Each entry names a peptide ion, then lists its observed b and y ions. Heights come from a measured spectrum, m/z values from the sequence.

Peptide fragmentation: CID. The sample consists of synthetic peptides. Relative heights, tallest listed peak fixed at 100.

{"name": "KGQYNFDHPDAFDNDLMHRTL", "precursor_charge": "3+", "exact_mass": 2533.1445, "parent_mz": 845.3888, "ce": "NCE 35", "mz_values": [314.182,385.721,389.251,443.234,477.246,495.725,500.256,526.310,544.251,591.289,601.765,631.303,637.283,657.350,666.822,710.818,738.357,768.331,770.434,772.862,825.353,853.384,882.866,885.461,898.905,939.408,972.439,990.443,999.504,1004.928,1029.460,1073.458,1110.992,1114.531,1151.508,1175.021,1202.522,1203.532,1261.599,1273.560,1332.636,1447.663,1535.655,1544.716], "intensity_values": [2,2,10,3,2,8,11,28,3,4,19,2,13,33,25,6,5,69,39,100,14,21,34,11,6,16,13,61,33,17,9,15,14,18,2,1,9,38,10,2,11,5,4,6], "assignment": ["b3","y6^2","y3","y7^2","b4","b8^2","y8^2","y4","b9^2","b5","b10^2","y10^2","b11^2","y5","y11^2","b12^2","b6","b13^2","y6","y13^2","b14^2","b7","b15^2","y7","y15^2","b16^2","y16^2","b8","y8","b17^2","y17^2","b18^2","y18^2","y9","b19^2","y19^2","b10","y20^2","y10","b11","y11","y12","b13","y13"]}

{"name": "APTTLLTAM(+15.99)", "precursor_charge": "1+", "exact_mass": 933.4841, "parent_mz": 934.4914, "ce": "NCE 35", "mz_values": [338.138,451.222,484.277,564.306,597.361,665.354,698.408,766.401,769.445,863.454], "intensity_values": [3,28,13,11,71,26,51,8,100,13], "assignment": ["y3","y4","b5","y5","b6","y6","b7","y7","b8","y8"]}

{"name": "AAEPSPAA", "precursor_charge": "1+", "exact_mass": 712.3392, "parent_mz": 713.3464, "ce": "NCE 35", "mz_values": [258.145,345.177,442.230,456.209,553.262,571.272,624.299,642.309], "intensity_values": [30,2,100,16,5,11,33,1], "assignment": ["y3","y4","y5","b5","b6","y6","b7","y7"]}

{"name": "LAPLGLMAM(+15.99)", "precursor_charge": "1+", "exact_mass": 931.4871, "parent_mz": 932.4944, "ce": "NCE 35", "mz_values": [368.131,452.287,481.215,538.236,565.371,651.320,696.411,748.373,767.448,819.410], "intensity_values": [2,2,2,5,11,2,23,100,30,2], "assignment": ["y3","b5","y4","y5","b6","y6","b7","y7","b8","y8"]}

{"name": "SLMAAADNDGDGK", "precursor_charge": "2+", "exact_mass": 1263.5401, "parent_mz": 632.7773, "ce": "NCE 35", "mz_values": [201.123,204.134,319.161,332.164,376.183,403.201,467.199,474.238,491.210,532.719,545.275,589.261,605.253,660.302,720.279,774.345,791.317,862.354,889.372,933.391,946.393,1061.420,1064.431,1118.442], "intensity_values": [6,4,2,15,6,21,1,29,6,84,23,3,16,9,57,4,100,75,5,56,2,11,25,3], "assignment": ["b2","y2","y3","b3","y4","b4","y10^2","b5","y5","y11^2","b6","y12^2","y6","b7","y7","b8","y8","y9","b9","y10","b10","b11","y11","b12"]}

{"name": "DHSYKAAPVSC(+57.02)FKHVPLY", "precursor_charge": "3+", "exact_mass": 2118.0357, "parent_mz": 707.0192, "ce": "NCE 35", "mz_values": [253.093,295.165,340.125,378.724,392.218,485.243,491.286,503.188,532.273,575.789,608.774,625.324,628.345,631.283,673.850,682.309,744.887,746.356,756.440,773.358,808.935,814.886,864.420,870.410,890.466,903.509,912.946,933.982,969.479,1063.539,1150.571], "intensity_values": [7,3,2,1,27,14,3,3,2,11,17,5,6,7,6,2,6,2,3,7,6,2,100,4,14,7,6,28,16,2,2], "assignment": ["b2","y2","b3","y6^2","y3","b9^2","y4","b4","y8^2","y9^2","b11^2","y10^2","y5","b5","y11^2","b12^2","y13^2","b13^2","y6","b7","y14^2","b14^2","b15^2","b8","y15^2","y7","b16^2","y16^2","b9","y8","y9"]}

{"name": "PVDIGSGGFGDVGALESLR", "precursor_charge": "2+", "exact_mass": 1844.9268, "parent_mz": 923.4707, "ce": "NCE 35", "mz_values": [288.203,312.155,375.235,425.239,480.261,482.261,504.278,508.772,569.293,582.306,610.817,617.362,626.314,639.328,682.844,683.336,688.399,711.355,745.420,767.897,825.410,830.404,844.489,874.944,887.426,959.516,1002.453,1016.537,1101.521,1158.543,1163.605,1220.627,1229.580,1277.648,1342.664,1364.680,1421.702,1471.706,1534.786,1558.738,1649.813,1671.822], "intensity_values": [3,24,17,18,4,11,17,2,10,5,3,30,9,5,4,10,24,17,80,16,22,32,86,17,52,25,49,97,44,15,49,53,28,65,12,46,100,16,16,3,17,7], "assignment": ["y2","b3","y3","b4","y9^2","b5","y4","y10^2","b6","y11^2","y12^2","y5","b7","y13^2","y14^2","b8","y6","y15^2","y7","y16^2","y17^2","b9","y8","y18^2","b10","y9","b11","y10","b12","b13","y11","y12","b14","y13","b15","y14","y15","b16","y16","b17","y17","b18"]}

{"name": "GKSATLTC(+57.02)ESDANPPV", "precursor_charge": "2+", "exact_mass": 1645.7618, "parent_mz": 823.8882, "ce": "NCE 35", "mz_values": [312.192,426.235,558.325,659.372,668.296,699.331,716.822,765.349,948.445,988.404,1035.478,1089.452,1150.505,1202.536,1221.542,1335.584,1432.637], "intensity_values": [50,6,4,6,2,8,7,5,4,3,2,6,4,2,8,100,1], "assignment": ["y3","y4","b6","b7","b13^2","y7","b14^2","b15^2","b9","y9","b10","y10","b11","y11","b12","b13","b14"]}

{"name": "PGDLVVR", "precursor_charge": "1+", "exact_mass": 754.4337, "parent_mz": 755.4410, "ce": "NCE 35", "mz_values": [270.108,274.187,373.256,383.193,482.261,486.340,581.329,601.367], "intensity_values": [14,1,1,9,12,100,6,8], "assignment": ["b3","y2","y3","b4","b5","y4","b6","y5"]}

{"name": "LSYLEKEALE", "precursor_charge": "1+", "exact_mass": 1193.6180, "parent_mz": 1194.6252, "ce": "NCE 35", "mz_values": [589.319,606.313,718.362,734.408,831.446,863.451,934.488,994.509,1047.572], "intensity_values": [6,7,3,9,2,28,41,3,100], "assignment": ["y5","b5","y6","b6","y7","b7","b8","y8","b9"]}

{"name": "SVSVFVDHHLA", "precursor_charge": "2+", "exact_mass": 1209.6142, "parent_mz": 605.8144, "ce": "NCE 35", "mz_values": [187.108,203.139,274.140,296.646,340.198,346.180,373.208,419.714,436.219,469.248,477.257,504.749,512.764,520.277,561.291,562.298,592.284,619.345,691.352,734.372,838.421,871.431,937.489,1008.490,1024.521], "intensity_values": [7,8,9,1,6,2,3,19,2,16,16,38,100,5,44,26,17,1,32,3,68,4,14,32,30], "assignment": ["b2","y2","b3","y5^2","y3","y6^2","b4","y7^2","b8^2","y8^2","y4","b9^2","y9^2","b5","b10^2","y10^2","y5","b6","y6","b7","y7","b8","y8","b9","y9"]}

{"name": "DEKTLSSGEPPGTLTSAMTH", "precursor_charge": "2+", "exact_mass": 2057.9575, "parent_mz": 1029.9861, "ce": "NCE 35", "mz_values": [474.219,546.234,587.304,647.282,674.336,760.366,761.368,818.389,861.413,907.951,918.435,947.432,952.451,972.473,1015.488,1044.484,1112.541,1241.583,1298.604,1299.606,1385.637,1412.690,1472.669,1513.738,1585.753,1671.807,1686.800,1802.848,1903.895], "intensity_values": [2,2,3,3,2,3,2,2,2,6,5,34,2,17,5,2,100,2,9,4,8,3,10,2,3,1,3,3,4], "assignment": ["b4","y5","b5","y6","b6","y7","b7","b8","y8","y18^2","y9","b9","b19^2","y19^2","y10","b10","y11","y12","y13","b13","y14","b14","y15","b15","y16","b17","y17","b18","b19"]}

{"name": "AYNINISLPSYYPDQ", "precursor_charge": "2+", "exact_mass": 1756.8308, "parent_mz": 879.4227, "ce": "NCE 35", "mz_values": [349.151,359.156,462.235,522.219,576.278,685.283,689.362,772.315,776.394,869.368,889.478,982.452,986.531,1069.484,1073.563,1182.568,1236.626,1296.611,1399.689], "intensity_values": [1,18,4,19,4,1,46,3,16,100,35,22,1,74,2,5,16,5,23], "assignment": ["b3","y3","b4","y4","b5","y5","b6","y6","b7","y7","b8","y8","b9","y9","b10","y10","b11","y11","b12"]}

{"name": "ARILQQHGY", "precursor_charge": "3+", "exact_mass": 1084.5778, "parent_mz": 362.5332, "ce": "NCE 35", "mz_values": [182.081,228.146,239.103,252.614,291.690,316.643,341.230,355.719,373.185,376.162,424.248,429.727,452.759,454.314,504.220,507.778,582.372,632.279], "intensity_values": [7,28,6,6,100,19,54,9,4,9,6,4,22,36,87,3,4,28], "assignment": ["y1","b2","y2","y4^2","b5^2","y5^2","b3","b6^2","y6^2","y3","b7^2","y7^2","b8^2","b4","y4","y8^2","b5","y5"]}